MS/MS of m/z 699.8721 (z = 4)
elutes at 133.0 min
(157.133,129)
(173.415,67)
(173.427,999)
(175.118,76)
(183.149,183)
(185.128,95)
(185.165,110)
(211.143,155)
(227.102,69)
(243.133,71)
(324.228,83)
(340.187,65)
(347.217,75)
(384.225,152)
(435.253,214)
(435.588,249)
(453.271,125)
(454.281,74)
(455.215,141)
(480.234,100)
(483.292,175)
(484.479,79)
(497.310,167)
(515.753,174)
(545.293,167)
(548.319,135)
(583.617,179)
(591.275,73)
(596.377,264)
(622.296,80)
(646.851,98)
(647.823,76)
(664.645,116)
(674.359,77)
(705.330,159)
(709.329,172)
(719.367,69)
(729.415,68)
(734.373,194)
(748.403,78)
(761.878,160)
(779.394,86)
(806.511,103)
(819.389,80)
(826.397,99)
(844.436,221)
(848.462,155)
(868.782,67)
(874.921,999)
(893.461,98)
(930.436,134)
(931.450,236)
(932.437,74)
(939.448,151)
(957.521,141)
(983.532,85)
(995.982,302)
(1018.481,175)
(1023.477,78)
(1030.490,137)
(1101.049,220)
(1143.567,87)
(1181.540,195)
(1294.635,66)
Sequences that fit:
1. IAAAGLVPILEPEIDIYSPDKAESER (secure)
Modifications: none | Elemental formula: C125H202N30O42 | Theoretical neutral mass: 2795.4593 Da | Precursor error: +0.0 ppm | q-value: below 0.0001 | From protein: Fructose-bisphosphate aldolase class 1 (fda, A0AA41K4F5) | Residues: 166-191 | Measured neutral mass: 2795.459 Da | Residues the ladder does not order: I1-A2, A3-G5, P8-I9, P19-D20, A22-E25
Peaks accounted for: [(157.133, "a2"), (175.118, "y1"), (183.149, "internal PI-CO"), (185.128, "b2"), (211.143, "internal PI"), (227.102, "internal EP"), (243.133, "internal LE"), (324.228, "internal PIL"), (340.187, "internal LEP"), (384.225, "b5"), (453.271, "internal PILE"), (455.215, "internal PEID"), (497.310, "b6"), (583.617, "y15^3+"), (591.275, "y5"), (596.377, "b7"), (647.823, "y11^2+"), (705.330, "y12^2+"), (719.367, "y6"), (734.373, "y19^3+"), (761.878, "y13^2+"), (806.511, "b9"), (826.397, "y14^2+"), (874.921, "y15^2+"), (930.436, "y16-H2O^2+"), (931.450, "y8"), (939.448, "y16^2+"), (995.982, "y17^2+"), (1018.481, "y9"), (1101.049, "y19^2+"), (1181.540, "y10"), (1294.635, "y11")]

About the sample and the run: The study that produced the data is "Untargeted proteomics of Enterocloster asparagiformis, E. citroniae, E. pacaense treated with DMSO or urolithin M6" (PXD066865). Sample details: material: cell lysate; treatment: vehicle (DMSO); time: 4 h. Digest: trypsin. Acquisition instrument: Orbitrap Fusion.